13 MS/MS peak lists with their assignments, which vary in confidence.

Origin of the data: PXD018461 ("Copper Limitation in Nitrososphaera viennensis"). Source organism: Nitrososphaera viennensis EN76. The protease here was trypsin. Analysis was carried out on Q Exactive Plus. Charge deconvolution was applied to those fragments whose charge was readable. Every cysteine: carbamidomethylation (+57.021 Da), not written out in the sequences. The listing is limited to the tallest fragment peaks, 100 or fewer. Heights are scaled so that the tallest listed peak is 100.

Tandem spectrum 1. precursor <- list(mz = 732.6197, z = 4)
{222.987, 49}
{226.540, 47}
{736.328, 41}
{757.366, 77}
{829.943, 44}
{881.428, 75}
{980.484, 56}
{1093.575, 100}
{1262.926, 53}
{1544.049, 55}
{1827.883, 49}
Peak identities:
881.428,y8+
980.484,y9+
1093.575,y10+
757.366,b7+
Best candidate: QDISLAEAASLAVECIYLVSEDKSSTK
ID confidence: tentative, 60%
Close rivals: none

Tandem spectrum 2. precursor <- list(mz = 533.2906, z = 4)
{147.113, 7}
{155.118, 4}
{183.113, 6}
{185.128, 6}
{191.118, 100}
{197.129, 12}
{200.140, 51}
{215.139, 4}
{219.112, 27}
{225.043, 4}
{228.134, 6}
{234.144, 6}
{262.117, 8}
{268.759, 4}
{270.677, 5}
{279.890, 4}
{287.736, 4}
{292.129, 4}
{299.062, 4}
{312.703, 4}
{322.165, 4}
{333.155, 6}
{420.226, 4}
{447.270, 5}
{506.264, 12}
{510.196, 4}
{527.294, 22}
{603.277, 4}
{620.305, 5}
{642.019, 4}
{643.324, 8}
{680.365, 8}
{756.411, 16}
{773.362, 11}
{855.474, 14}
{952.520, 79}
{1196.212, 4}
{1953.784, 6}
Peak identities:
147.113,y1+
506.264,y4+
643.324,y5+
322.165,y5++
756.411,y6+
855.474,y7+
952.520,y8+
219.112,b2+
333.155,b3+
191.118,a2+
185.128,int LA
197.129,int PV
200.140,int NL-CO
228.134,int NL
262.117,int FN
292.129,int YQ
420.226,int KYQ
447.270,int PVIH
Best candidate: AFNLAEKYQLPVIHMLDK
ID confidence: fairly confident, 90%
Close rivals: none
Share of listed intensity explained: 76%
Protein match: 2-oxoacid oxidoreductase (ferredoxin) (NVIE_029480, A0A060HUY1)
Residues: 401-418

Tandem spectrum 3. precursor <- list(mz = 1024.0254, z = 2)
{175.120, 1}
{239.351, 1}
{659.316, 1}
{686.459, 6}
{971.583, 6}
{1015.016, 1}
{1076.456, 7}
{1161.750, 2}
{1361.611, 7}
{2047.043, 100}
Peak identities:
175.120,y1+
686.459,y6+
971.583,y9+
659.316,b6+
1076.456,b11+
1361.611,b14+
1015.016,prec-H2O++
2047.043,prec+
Best candidate: SATQRDASSGDGIDLLVVSR
ID confidence: tentative, 60%
Close rivals: none

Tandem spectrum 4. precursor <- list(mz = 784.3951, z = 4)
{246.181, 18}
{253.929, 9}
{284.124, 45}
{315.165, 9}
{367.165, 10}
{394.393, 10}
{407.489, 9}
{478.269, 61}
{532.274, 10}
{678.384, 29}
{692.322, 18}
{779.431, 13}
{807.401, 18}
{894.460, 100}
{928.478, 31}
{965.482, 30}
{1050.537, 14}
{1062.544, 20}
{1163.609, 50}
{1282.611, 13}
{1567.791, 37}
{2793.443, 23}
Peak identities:
246.181,y2+
478.269,y4+
678.384,y6+
779.431,y7+
894.460,y8+
1062.544,y10+
1050.537,b10+
1163.609,b11+
807.401,b15++
284.124,int PAD
Best candidate: ALASYGDKIMLPTDHVAAMSPADTSITMVK
ID confidence: fairly confident, 90%
Close rivals: none
Share of listed intensity explained: 64%
Protein match: Phosphoglycerate kinase (pgk, A0A060HG26)
Residues: 256-285

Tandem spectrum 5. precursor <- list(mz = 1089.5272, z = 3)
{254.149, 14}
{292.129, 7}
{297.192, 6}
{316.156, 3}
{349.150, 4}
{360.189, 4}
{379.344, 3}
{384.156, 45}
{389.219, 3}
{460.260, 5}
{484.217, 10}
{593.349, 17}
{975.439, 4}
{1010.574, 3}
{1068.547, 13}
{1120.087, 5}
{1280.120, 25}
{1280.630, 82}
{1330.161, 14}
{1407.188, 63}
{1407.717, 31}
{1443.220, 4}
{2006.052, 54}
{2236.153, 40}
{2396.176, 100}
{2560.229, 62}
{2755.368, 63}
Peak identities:
593.349,y4+
2006.052,y16+
2236.153,y18+
2396.176,y19+
1280.120,y20++
2755.368,y22+
384.156,b3+
254.149,int GPV
292.129,int GYA
349.150,int GYAG
360.189,int PVY
Best candidate: YGYAGPVYCTEPTMLLMEILQQDYVRR
ID confidence: fairly confident, 90%
Close rivals: none
Share of listed intensity explained: 54%
Protein match: Transcription termination factor FttA (fttA, A0A060HF22)
Residues: 268-294

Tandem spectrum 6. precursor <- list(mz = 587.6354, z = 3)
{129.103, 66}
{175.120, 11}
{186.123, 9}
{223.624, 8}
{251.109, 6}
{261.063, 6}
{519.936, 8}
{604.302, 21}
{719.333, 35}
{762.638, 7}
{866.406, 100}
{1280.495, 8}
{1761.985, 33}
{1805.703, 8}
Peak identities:
175.120,y1+
604.302,y5+
719.333,y6+
866.406,y7+
186.123,b2+
Best candidate: GKKPDQQIFDDINSR
ID confidence: fairly confident, 90%
Close rivals: none
Share of listed intensity explained: 54%
Protein match: DNA topoisomerase 1 (topoI, A0A060HQD6)
Residues: 359-373

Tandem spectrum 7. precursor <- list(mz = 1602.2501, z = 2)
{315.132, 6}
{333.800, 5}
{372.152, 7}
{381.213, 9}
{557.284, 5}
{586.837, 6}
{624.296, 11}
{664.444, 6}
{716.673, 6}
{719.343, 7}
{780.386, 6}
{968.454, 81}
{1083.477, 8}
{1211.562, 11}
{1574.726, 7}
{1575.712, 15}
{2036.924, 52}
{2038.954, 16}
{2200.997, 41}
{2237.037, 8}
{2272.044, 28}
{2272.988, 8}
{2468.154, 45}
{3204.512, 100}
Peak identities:
381.213,y3+
624.296,y5+
780.386,y7+
968.454,y9+
1083.477,y10+
1211.562,y11+
1574.726,y14+
2036.924,y18+
719.343,b8-H2O+
315.132,int NEA
Best candidate: FISTGSGSPVAYGYLESEFKDGMGVNEAYK
ID confidence: fairly confident, 90%
Close rivals: none
Share of listed intensity explained: 40%
Protein match: Proteasome subunit beta (psmB2, A0A060HI51)
Residues: 145-174

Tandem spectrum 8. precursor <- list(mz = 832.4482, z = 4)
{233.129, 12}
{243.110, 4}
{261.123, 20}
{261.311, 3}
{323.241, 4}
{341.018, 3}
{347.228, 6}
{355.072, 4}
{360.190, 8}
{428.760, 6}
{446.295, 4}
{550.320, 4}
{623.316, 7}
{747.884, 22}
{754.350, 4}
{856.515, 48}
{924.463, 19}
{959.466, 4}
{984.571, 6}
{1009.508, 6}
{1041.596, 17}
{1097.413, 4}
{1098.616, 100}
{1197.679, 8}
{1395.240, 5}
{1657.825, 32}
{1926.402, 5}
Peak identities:
347.228,y3+
446.295,y4+
856.515,y8+
428.760,y8++
984.571,y10+
1041.596,y11+
1098.616,y12+
1197.679,y13+
623.316,b6+
754.350,b7+
924.463,b9+
747.884,b14++
1657.825,b15+
959.466,b17++
233.129,int YP-CO
243.110,int GGGA
261.123,int YP
360.190,int PYV
Best candidate: SVHDAIMAVKDVVEYPYVLVGGGAPEALVSLK
ID confidence: fairly confident, 90%
Close rivals: none
Share of listed intensity explained: 89%
Protein match: Archaeal thermosome (ths4, A0A060HLU1)
Residues: 390-421

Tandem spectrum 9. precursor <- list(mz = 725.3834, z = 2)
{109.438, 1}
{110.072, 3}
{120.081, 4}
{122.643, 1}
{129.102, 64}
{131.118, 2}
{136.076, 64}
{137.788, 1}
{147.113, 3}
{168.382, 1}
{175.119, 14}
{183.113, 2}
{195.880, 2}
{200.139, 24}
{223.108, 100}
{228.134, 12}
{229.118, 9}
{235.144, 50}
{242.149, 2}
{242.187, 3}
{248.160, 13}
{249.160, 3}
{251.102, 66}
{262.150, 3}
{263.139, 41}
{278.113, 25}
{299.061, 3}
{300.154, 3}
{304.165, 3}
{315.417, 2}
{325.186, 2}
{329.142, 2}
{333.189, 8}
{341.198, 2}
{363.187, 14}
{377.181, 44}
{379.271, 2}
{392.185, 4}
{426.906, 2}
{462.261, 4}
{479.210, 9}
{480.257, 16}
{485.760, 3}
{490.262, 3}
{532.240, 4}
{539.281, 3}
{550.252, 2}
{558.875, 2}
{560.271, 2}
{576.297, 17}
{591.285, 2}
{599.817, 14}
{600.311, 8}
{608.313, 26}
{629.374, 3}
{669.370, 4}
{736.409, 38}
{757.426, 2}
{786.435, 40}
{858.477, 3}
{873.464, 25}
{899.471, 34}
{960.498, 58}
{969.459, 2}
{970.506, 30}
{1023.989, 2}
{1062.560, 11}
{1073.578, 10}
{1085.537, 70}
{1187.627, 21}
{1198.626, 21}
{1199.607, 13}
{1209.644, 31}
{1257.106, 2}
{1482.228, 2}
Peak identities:
147.113,y1+
248.160,y2+
363.187,y3+
576.297,y5+
786.435,y7+
873.464,y8+
960.498,y9+
1073.578,y10+
1187.627,y11+
263.139,b2+
377.181,b3+
490.262,b4+
129.102,y1-H2O+
560.271,b5-NH3+
970.506,b9-H2O+
235.144,a2+
325.186,int PIN
329.142,int NVD
539.281,int PINVD
136.076,imm Y
Best candidate: VYNLSSPINVDTK
ID confidence: confident, 99%
Close rivals: none
Share of listed intensity explained: 44%
Protein match: DUF1802 family protein (NVIE_3025, A0A060HUZ7)
Residues: 130-142

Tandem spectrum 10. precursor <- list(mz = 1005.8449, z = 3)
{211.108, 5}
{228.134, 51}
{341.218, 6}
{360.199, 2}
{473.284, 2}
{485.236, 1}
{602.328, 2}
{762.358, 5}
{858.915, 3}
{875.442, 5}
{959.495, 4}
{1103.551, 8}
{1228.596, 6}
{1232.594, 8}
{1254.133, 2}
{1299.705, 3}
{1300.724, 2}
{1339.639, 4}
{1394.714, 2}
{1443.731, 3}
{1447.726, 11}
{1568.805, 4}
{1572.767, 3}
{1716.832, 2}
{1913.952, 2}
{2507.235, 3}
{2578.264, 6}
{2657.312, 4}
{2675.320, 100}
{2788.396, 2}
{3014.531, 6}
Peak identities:
360.199,y4+
473.284,y5+
602.328,y6+
762.358,y7+
875.442,y8+
1103.551,y10+
1232.594,y11+
1447.726,y13+
1716.832,y16+
858.915,y16++
2507.235,y23+
1254.133,y23++
2578.264,y24+
2675.320,y25+
2788.396,y26+
1394.714,y26++
228.134,b2+
341.218,b3+
1299.705,b12+
1568.805,b15+
2657.312,y25-H2O+
211.108,b2-NH3+
485.236,int PGDSK
Best candidate: LNIPAGTSIRFEPGDSKEVELCEIGGAR
ID confidence: fairly confident, 90%
Close rivals: none
Share of listed intensity explained: 89%
Protein match: Urease subunit beta (ureB1, A0A060HQ93)
Residues: 87-114

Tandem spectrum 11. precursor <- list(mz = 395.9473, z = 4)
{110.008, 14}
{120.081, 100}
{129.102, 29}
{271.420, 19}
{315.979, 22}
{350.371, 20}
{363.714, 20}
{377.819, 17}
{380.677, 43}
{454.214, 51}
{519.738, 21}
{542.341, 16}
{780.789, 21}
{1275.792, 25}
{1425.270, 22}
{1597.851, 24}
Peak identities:
380.677,y6++
454.214,y7++
519.738,y8++
120.081,imm F
Best candidate: VKDISMFGDRCPR
ID confidence: fairly confident, 90%
Close rivals: none
Share of listed intensity explained: 47%
Protein match: Transcription initiation factor IIB (tfb1, A0A060HC45)
Residues: 2-14

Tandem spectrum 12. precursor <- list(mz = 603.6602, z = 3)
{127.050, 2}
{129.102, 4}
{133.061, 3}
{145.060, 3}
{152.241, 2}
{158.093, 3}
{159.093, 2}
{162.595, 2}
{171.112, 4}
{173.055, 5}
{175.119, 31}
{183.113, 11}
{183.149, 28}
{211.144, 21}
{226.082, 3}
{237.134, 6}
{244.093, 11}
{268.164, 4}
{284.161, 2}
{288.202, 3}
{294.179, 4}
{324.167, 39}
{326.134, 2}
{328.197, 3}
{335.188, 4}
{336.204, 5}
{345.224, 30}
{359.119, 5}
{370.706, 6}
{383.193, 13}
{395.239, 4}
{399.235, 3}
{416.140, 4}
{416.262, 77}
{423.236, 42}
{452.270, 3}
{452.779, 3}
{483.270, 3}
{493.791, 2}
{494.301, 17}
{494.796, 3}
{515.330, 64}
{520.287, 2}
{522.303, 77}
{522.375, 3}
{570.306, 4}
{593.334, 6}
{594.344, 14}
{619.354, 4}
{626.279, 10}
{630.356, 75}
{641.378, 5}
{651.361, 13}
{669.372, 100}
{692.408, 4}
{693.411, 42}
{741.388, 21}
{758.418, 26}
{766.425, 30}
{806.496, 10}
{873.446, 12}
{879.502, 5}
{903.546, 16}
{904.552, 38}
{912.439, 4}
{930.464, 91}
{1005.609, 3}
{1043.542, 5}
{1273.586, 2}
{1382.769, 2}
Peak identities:
175.119,y1+
288.202,y2+
345.224,y3+
416.262,y4+
515.330,y5+
630.356,y6+
758.418,y7+
873.446,y8+
930.464,y9+
1043.542,y10+
324.167,b3+
423.236,b4+
522.303,b5+
669.372,b6+
335.188,b6++
766.425,b7+
879.502,b8+
158.093,y1-NH3+
328.197,y3-NH3+
399.235,y4-NH3+
741.388,y7-NH3+
370.706,y7-H2O++
651.361,b6-H2O+
395.239,a4+
641.378,a6+
145.060,int GD-CO
171.112,int LG
173.055,int GD
183.149,int PL-CO
211.144,int PL
237.134,int VH
244.093,int DQ
268.164,int PLG
336.204,int VHV
359.119,int DQD
383.193,int PLGD
416.140,int GDQD
483.270,int HVVF
626.279,int PLGDQD
Best candidate: SVHVVFPLGDQDVAGIR
ID confidence: confident, 99%
Close rivals: none
Share of listed intensity explained: 80%
Protein match: Putative cysteine synthase (cysM1, A0A060HR66)
Residues: 292-308

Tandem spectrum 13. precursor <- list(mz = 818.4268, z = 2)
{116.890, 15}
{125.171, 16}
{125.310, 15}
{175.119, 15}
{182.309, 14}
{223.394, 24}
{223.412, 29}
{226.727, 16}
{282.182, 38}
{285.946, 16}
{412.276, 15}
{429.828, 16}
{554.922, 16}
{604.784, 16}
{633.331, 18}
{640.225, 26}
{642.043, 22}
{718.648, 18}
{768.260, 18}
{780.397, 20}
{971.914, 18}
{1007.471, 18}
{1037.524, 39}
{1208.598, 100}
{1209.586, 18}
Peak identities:
175.119,y1+
633.331,y6+
780.397,y7+
1037.524,y10+
1208.598,y12+
282.182,b3-H2O+
Best candidate: VSIQGNSVAFGSAKDR
ID confidence: fairly confident, 90%
Close rivals: none
Share of listed intensity explained: 40%
Protein match: Elongation factor 2 (fusA, A0A060HQK7)
Residues: 223-238